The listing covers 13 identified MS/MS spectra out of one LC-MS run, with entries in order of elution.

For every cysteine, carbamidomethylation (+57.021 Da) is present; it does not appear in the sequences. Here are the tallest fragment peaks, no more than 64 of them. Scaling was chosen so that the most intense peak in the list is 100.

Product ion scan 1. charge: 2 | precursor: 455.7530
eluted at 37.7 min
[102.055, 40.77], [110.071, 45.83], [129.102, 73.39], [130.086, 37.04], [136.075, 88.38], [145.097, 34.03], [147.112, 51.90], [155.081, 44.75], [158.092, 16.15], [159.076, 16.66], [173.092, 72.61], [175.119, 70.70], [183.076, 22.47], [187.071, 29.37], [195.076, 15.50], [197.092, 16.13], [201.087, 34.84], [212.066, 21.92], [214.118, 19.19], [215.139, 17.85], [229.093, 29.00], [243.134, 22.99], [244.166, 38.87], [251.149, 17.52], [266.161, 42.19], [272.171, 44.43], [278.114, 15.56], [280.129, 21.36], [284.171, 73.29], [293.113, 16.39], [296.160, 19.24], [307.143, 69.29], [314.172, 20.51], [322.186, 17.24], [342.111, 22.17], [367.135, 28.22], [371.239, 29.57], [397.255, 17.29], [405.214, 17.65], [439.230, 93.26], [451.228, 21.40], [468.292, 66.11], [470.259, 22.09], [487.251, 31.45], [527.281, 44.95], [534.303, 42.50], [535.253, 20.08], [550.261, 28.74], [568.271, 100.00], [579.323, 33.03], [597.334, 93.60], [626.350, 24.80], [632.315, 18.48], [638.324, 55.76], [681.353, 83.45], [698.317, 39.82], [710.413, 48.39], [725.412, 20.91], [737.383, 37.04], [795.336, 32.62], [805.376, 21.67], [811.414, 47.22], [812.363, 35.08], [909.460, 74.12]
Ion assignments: 147.112: y1 +K, 284.171: y2 +H, 397.255: y3 +L, 468.292: y4 +A, 597.334: y5 +E, 710.413: y6 +L, 201.087: b2 +EA, 314.172: b3 +L, 129.102: y1-H2O, 130.086: y1-NH3, 266.161: y2-H2O, 579.323: y5-H2O, 183.076: b2-H2O, 296.160: b3-H2O, 102.055: a1, 173.092: a2, 322.186: int ALH, 451.228: int EALH, 110.071: imm(H)
Peptide call: EALEALHK - high

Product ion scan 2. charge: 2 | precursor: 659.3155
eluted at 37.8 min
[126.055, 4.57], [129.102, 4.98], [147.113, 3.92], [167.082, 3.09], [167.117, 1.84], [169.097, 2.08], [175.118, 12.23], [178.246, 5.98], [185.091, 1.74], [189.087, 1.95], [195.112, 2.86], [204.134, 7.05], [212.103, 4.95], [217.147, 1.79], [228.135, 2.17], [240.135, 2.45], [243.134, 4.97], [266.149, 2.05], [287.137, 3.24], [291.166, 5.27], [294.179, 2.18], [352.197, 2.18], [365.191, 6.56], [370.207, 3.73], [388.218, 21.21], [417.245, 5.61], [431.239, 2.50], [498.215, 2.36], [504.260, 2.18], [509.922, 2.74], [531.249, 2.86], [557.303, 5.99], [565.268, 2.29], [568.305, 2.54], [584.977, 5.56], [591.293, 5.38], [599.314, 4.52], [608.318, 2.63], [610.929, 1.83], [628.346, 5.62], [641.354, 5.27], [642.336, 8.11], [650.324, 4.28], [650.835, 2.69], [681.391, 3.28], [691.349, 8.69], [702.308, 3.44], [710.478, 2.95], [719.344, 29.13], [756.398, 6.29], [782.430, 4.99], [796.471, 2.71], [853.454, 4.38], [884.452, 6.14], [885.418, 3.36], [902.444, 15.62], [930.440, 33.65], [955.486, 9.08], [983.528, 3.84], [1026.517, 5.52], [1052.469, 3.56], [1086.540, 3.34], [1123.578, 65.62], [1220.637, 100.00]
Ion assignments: 147.113: y1 +K, 294.179: y2 +F, 431.239: y3 +H, 568.305: y4 +H, 681.391: y5 +I, 782.430: y6 +T, 853.454: y7 +A, 565.268: y9 2+ +M[Oxidation]E, 189.087: b2 +TS, 129.102: y1-H2O
Peptide call: TSM[Oxidation]EATIHHFK - fairly high

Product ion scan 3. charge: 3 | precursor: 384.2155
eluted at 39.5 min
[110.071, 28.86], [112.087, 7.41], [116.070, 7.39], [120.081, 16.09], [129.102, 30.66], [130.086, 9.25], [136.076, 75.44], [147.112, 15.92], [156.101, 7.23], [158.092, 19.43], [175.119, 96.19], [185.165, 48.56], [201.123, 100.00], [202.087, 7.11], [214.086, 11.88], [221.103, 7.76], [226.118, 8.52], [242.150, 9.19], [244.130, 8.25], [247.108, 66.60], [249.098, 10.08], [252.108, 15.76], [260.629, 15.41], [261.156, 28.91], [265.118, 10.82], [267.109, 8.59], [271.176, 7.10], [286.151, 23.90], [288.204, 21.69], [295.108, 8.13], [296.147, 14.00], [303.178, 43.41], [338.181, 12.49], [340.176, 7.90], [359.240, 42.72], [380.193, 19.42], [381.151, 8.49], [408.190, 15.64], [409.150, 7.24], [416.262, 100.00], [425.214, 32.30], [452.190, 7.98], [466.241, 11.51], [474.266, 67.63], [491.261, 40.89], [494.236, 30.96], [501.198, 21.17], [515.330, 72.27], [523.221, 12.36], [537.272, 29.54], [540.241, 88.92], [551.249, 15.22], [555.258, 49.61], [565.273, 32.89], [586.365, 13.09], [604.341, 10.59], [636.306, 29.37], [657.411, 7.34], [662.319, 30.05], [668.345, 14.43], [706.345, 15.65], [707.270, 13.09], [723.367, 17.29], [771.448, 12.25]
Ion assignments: 175.119: y1 +R, 303.178: y2 +Q, 416.262: y3 +L, 515.330: y4 +V, 586.365: y5 +A, 771.448: y7 +NA, 380.193: b3 +LEH, 494.236: b4 +N, 565.273: b5 +A, 636.306: b6 +A, 158.092: y1-NH3, 286.151: y2-NH3, 466.241: a4, 242.150: int AAV, 381.151: int EHN, 452.190: int EHNA, 110.071: imm(H), 112.087: imm(R-NH3)
Peptide call: LEHNAAVLQR - high

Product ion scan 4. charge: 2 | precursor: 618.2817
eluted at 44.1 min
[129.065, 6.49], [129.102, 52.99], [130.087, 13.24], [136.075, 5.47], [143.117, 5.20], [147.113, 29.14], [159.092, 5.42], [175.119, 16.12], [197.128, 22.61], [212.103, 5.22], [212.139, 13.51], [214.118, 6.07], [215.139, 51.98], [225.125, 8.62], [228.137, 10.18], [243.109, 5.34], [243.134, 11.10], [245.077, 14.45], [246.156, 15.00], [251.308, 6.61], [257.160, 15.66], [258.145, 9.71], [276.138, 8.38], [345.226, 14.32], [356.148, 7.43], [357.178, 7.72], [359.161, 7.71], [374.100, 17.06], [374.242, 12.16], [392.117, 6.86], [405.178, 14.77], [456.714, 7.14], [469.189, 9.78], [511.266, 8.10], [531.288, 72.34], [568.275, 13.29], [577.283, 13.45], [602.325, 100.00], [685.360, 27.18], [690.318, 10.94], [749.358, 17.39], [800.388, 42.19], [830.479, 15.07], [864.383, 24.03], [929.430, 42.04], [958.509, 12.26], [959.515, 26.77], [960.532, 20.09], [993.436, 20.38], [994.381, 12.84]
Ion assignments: 175.119: y1 +R, 246.156: y2 +A, 345.226: y3 +V, 531.288: y5 +GE, 602.325: y6 +A, 749.358: y7 +M[Oxidation], 864.383: y8 +D, 993.436: y9 +E, 243.134: b2 +EL, 685.360: y7-CH4SO, 800.388: y8-CH4SO, 929.430: y9-CH4SO, 225.125: b2-H2O, 469.189: b4-H2O, 215.139: a2, 357.178: int AGEV
Peptide call: ELEDM[Oxidation]AGEVAR - high

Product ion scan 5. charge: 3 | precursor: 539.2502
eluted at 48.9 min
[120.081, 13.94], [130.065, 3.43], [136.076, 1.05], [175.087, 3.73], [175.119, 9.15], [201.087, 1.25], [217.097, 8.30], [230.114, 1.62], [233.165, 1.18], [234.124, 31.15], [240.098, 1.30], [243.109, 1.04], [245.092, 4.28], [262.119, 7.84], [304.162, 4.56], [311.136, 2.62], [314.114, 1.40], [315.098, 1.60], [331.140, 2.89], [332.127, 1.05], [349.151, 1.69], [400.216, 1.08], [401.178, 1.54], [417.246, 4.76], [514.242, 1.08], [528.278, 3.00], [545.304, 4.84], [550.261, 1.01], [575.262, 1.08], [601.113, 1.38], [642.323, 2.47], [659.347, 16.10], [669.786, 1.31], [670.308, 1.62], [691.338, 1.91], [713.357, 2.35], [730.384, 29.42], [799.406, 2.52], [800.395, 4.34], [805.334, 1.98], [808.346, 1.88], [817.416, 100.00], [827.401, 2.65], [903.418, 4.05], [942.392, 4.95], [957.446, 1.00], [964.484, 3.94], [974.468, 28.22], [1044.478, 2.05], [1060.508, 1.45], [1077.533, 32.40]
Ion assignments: 175.119: y1 +R, 304.162: y2 +E, 805.334: y6, 942.392: y7 +H, 669.786: y11-NH3 2+, 233.165: a2, 120.081: imm(F)
Peptide call: IFQDGIHNEEEER - fairly high
Looks chimeric with: NFSANQLER (2+), giving 262.119: b2, 349.151: b3, 417.246: y3, 545.304: y4, 659.347: y5, 730.384: y6, 817.416: y7, 964.484: y8

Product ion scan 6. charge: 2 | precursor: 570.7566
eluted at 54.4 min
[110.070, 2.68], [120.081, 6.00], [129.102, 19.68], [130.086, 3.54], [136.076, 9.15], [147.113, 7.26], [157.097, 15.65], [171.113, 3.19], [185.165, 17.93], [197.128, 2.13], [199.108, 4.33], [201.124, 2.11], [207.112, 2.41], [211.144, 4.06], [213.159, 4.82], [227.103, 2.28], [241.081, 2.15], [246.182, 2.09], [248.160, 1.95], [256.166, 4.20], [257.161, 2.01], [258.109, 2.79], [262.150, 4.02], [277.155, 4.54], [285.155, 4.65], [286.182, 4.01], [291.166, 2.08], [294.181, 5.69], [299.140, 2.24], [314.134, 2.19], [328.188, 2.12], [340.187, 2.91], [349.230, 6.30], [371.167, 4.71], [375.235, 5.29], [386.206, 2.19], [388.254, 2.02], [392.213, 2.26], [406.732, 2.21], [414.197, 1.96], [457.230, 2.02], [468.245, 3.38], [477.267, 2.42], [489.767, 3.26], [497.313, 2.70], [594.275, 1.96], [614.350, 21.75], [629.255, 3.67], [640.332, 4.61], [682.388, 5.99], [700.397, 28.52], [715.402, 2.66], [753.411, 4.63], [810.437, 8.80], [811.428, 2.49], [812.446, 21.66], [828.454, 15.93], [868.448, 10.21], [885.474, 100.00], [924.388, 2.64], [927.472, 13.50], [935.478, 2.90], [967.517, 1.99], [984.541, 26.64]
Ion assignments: 147.113: y1 +K, 291.166: y3 +SG, 392.213: y4 +T, 199.108: b2 +[Acetyl]-GV, 129.102: y1-H2O, 130.086: y1-NH3, 924.388: y8-H2O, 171.113: a2, 136.076: imm(Y)
Peptide call: [Acetyl]-GVEEEYTSGK - fairly high
Looks chimeric with: GVVGQEPVLSR (2+), giving 157.097: b2, 256.166: b3, 262.150: y2, 375.235: y3, 700.397: y6, 828.454: y7, 885.474: y8, 984.541: y9

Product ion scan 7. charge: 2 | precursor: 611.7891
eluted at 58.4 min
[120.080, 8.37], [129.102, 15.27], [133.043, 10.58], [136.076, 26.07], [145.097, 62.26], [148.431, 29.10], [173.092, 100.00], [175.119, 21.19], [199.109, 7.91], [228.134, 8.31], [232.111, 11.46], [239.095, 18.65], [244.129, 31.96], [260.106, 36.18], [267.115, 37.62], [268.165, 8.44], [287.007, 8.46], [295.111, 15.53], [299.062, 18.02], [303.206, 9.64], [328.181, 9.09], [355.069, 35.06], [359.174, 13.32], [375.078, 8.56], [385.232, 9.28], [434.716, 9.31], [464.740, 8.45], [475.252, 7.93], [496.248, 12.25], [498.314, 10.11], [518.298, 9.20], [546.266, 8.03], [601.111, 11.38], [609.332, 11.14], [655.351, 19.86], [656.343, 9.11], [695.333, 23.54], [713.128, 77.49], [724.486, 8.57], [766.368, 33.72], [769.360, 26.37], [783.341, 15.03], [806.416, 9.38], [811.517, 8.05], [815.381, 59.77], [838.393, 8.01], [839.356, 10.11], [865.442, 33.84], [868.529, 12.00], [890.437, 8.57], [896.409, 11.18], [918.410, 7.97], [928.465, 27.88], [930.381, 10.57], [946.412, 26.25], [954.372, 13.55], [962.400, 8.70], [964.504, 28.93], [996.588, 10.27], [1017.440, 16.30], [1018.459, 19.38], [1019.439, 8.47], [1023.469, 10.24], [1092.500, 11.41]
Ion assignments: 175.119: y1 +R, 518.298: y4 +ELT, 655.351: y5 +H, 328.181: y5 2+, 815.381: y6 +C, 928.465: y7 +L, 464.740: y7 2+, 546.266: y8 2+ +Y, 295.111: b2 +MY, 267.115: a2, 133.043: imm(C(cam)), 136.076: imm(Y)
Peptide call: MYLCHELTR - high
Looks chimeric with: VCVVAGYGDVGK (2+), giving 260.106: b2, 359.174: b3, 475.252: y5, 695.333: y7, 766.368: y8, 865.442: y9, 964.504: y10

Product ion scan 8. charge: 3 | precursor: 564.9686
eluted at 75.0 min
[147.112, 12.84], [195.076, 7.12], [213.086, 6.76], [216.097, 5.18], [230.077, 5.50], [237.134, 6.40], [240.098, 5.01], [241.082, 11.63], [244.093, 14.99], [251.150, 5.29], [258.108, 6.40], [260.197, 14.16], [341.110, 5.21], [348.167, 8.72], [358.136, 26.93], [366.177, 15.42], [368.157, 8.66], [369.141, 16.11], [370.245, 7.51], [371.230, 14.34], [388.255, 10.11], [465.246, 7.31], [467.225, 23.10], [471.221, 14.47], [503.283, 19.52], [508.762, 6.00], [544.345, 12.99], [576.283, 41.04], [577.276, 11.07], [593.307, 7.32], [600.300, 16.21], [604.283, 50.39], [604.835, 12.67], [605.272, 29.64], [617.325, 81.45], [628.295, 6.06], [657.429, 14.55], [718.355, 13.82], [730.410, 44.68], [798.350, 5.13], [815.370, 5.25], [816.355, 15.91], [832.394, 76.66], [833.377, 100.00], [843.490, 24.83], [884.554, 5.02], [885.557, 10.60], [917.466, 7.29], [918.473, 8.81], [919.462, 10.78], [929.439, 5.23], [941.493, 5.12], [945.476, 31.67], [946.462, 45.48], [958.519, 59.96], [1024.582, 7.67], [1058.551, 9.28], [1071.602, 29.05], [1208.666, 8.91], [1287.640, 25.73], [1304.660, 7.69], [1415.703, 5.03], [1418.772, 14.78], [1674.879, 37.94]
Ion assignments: 147.112: y1 +K, 260.197: y2 +L, 388.255: y3 +Q, 503.283: y4 +D, 617.325: y5 +N, 730.410: y6 +L, 843.490: y7 +L, 958.519: y8 +D, 1071.602: y9 +I, 1208.666: y10 +H, 604.835: y10 2+, 258.108: b2 +QE, 370.245: y3-H2O, 371.230: y3-NH3, 600.300: y5-NH3, 941.493: y8-NH3, 1418.772: y12-NH3, 240.098: b2-H2O, 241.082: b2-NH3, 368.157: b3-H2O, 369.141: b3-NH3, 467.225: b4-H2O, 604.283: b5-H2O, 605.272: b5-NH3, 718.355: b6-NH3, 832.394: b7-H2O, 833.377: b7-NH3, 945.476: b8-H2O, 946.462: b8-NH3, 1287.640: b11-H2O, 230.077: int ND, 237.134: int VH, 251.150: int HI, 366.177: int HID, 465.246: int VHID
Peptide call: QEQVHIDLLNDQLK - high
Looks chimeric with: NENIIGQVLK (2+), giving 244.093: b2, 358.136: b3, 471.221: b4, 544.345: y5, 657.429: y6, 884.554: y8

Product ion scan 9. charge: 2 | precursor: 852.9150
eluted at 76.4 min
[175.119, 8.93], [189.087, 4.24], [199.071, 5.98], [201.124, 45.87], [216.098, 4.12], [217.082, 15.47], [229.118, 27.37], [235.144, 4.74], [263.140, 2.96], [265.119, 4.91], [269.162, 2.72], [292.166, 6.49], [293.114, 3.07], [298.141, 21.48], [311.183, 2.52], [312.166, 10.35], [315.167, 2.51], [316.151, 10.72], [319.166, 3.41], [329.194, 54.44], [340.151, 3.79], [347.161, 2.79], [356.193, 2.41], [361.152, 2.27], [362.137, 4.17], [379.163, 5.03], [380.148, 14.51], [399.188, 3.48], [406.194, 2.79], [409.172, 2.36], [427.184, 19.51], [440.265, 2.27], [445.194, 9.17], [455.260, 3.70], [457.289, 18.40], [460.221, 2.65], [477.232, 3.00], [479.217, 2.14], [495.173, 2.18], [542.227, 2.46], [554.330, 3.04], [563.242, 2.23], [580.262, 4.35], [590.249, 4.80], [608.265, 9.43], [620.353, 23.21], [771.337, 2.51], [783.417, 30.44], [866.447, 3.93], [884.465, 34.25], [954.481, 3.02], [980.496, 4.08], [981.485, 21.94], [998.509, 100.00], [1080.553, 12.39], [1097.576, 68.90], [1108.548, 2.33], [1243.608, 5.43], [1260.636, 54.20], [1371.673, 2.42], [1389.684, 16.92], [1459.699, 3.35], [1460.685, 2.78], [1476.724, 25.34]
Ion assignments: 175.119: y1 +R, 329.194: y3 +PG, 457.289: y4 +K, 620.353: y5 +Y, 783.417: y6 +Y, 884.465: y7 +T, 998.509: y8 +N, 1097.576: y9 +V, 1260.636: y10 +Y, 1389.684: y11 +E, 1476.724: y12 +S, 229.118: b2 +DL, 316.151: b3 +S, 445.194: b4 +E, 311.183: y3-H2O, 312.166: y3-NH3, 440.265: y4-NH3, 866.447: y7-H2O, 980.496: y8-H2O, 981.485: y8-NH3, 1080.553: y9-NH3, 1243.608: y10-NH3, 1371.673: y11-H2O, 1459.699: y12-NH3, 298.141: b3-H2O, 427.184: b4-H2O, 590.249: b5-H2O, 201.124: a2, 189.087: int SE-CO, 199.071: int SE-H2O, 216.098: int NT, 217.082: int SE, 235.144: int YV-CO, 263.140: int YV, 265.119: int TY, 292.166: int YK, 293.114: int EY, 315.167: int VNT, 361.152: int NTY-H2O, 362.137: int SEY-H2O, 379.163: int NTY, 380.148: int SEY, 479.217: int SEYV, 542.227: int NTYY
Peptide call: DLSEYVNTYYKPGR - high

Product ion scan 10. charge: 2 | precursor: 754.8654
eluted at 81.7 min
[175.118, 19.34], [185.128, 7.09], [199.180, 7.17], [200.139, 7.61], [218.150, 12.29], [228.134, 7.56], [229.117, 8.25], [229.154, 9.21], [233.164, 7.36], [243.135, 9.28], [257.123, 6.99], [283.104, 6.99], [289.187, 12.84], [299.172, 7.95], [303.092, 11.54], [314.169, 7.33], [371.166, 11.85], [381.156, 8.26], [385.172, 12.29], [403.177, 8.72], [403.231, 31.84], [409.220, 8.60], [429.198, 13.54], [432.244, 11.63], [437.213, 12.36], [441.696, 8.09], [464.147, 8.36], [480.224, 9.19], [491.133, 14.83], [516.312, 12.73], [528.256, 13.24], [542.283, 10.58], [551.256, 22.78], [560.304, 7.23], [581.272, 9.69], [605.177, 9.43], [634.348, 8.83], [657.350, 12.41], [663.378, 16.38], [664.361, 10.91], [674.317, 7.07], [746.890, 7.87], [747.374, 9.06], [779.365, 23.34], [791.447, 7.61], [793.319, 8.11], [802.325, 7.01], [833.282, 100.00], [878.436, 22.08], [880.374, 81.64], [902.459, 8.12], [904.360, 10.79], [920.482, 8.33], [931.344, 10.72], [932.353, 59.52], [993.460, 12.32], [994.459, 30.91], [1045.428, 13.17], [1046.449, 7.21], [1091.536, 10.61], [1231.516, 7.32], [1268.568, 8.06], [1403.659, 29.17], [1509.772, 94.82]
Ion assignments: 175.118: y1 +R, 581.272: y5, 880.374: y8 +PSD, 993.460: y9 +L, 229.117: b2 +ID, 403.177: b4 +SS, 385.172: b4-H2O
Peptide call: IDSSLLPSDFSGDR - fairly high

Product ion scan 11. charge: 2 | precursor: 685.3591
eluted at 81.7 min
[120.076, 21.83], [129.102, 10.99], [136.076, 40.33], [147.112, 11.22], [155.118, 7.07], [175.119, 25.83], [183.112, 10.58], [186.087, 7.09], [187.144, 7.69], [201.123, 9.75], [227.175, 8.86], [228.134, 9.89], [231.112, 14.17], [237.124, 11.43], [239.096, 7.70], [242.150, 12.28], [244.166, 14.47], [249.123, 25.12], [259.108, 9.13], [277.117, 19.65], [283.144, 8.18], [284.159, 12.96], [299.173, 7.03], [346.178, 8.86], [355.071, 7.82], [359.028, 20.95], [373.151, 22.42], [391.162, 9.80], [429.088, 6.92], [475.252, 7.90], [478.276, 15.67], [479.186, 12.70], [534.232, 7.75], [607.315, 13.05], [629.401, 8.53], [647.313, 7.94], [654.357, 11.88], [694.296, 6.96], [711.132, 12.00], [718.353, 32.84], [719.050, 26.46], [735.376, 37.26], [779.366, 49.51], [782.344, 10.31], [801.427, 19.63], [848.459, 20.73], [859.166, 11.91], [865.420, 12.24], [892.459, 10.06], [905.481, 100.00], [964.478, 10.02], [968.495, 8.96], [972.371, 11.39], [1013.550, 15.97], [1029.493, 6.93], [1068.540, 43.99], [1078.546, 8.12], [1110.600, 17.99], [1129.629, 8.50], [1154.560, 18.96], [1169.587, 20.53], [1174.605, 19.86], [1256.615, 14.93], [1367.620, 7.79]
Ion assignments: 175.119: y1 +R, 478.276: y4 +FGV, 607.315: y5 +E, 735.376: y6 +Q, 848.459: y7 +L, 905.481: y8 +G, 1068.540: y9 +Y, 1169.587: y10 +T, 1256.615: y11 +S, 201.123: b2 +LS, 718.353: y6-NH3, 183.112: b2-H2O, 284.159: b3-H2O, 136.076: imm(Y)
Peptide call: LSTYGLQEFGVR - high

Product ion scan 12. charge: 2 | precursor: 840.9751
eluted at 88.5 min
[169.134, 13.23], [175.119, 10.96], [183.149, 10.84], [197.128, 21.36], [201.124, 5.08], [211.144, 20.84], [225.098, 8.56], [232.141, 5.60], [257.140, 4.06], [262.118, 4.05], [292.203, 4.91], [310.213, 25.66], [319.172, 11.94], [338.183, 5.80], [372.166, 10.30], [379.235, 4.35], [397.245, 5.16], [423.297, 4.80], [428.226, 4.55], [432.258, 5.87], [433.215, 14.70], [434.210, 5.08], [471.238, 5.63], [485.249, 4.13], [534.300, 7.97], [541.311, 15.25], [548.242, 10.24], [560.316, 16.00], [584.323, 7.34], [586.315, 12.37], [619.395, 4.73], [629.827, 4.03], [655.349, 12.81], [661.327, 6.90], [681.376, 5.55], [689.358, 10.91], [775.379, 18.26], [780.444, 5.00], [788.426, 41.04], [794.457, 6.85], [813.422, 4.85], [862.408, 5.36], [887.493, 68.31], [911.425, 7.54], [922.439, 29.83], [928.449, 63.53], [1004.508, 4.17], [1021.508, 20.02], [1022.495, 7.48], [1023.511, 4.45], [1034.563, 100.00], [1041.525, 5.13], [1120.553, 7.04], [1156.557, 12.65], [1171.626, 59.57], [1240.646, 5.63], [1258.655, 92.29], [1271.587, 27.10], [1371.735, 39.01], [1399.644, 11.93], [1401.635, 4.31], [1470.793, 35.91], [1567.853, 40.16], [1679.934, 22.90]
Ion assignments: 175.119: y1 +R, 232.141: y2 +G, 432.258: y4 +SL, 560.316: y5 +Q, 689.358: y6 +E, 788.426: y7 +V, 887.493: y8 +V, 1034.563: y9 +F, 1171.626: y10 +H, 586.315: y10 2+, 1258.655: y11 +S, 629.827: y11 2+, 1371.735: y12 +L, 1567.853: y14 +PV, 211.144: b2 +IP, 310.213: b3 +V, 423.297: b4 +L, 794.457: b7 +SHF, 1240.646: y11-H2O, 292.203: b3-H2O, 183.149: a2, 169.134: int PV-CO, 197.128: int PV, 201.124: int LS, 225.098: int SH, 338.183: int LSH, 372.166: int SHF, 397.245: int PVLS, 471.238: int SHFV, 485.249: int LSHF, 534.300: int PVLSH, 681.376: int PVLSHF
Peptide call: IPVLSHFVVEQSLGR - high

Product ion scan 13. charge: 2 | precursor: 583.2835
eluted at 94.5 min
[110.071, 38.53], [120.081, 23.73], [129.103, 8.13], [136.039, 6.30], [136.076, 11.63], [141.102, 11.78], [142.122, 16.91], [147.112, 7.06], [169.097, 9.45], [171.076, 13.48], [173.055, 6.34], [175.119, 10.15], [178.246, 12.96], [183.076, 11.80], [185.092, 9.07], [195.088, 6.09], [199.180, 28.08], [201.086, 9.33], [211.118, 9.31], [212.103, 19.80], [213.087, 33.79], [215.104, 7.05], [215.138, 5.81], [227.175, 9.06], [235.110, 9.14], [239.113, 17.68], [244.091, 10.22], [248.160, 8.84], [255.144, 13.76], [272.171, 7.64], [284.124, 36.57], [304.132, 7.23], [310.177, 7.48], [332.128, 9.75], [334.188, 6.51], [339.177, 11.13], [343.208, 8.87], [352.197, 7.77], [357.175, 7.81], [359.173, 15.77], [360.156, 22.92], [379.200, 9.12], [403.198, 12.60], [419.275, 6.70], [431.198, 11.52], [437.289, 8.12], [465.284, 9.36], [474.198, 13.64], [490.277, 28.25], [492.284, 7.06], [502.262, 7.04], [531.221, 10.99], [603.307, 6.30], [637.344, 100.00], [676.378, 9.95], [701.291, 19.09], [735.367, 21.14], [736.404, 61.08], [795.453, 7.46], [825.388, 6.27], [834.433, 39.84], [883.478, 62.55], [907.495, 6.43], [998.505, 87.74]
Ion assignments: 147.112: y1 +K, 248.160: y2 +T, 379.200: y3 +M, 492.284: y4 +L, 735.367: y6 +DQ, 834.433: y7 +V, 201.086: b2 +[Acetyl]-SA, 332.128: b3 +M, 431.198: b4 +V, 129.103: y1-H2O, 183.076: b2-H2O, 304.132: a3, 403.198: a4
Peptide call: [Acetyl]-SAMVDQLMTK - fairly high
Looks chimeric with: APDFVFFAPR (2+), giving 169.097: b2, 175.119: y1, 272.171: y2, 284.124: b3, 343.208: y3, 490.277: y4, 637.344: y5, 883.478: y7, 998.505: y8

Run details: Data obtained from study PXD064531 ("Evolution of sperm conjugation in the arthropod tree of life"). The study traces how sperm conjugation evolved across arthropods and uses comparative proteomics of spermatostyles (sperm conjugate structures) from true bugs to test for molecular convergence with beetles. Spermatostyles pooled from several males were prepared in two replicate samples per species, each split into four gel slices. Recorded for this sample: organism: Cuerna striata; material: spermatostyles (pooled from several males); extract: SDS-PAGE gel slice, in-gel tryptic digest; fraction: gel slice 3. The digest was prepared with trypsin. Spectra were acquired on Orbitrap Fusion Lumos.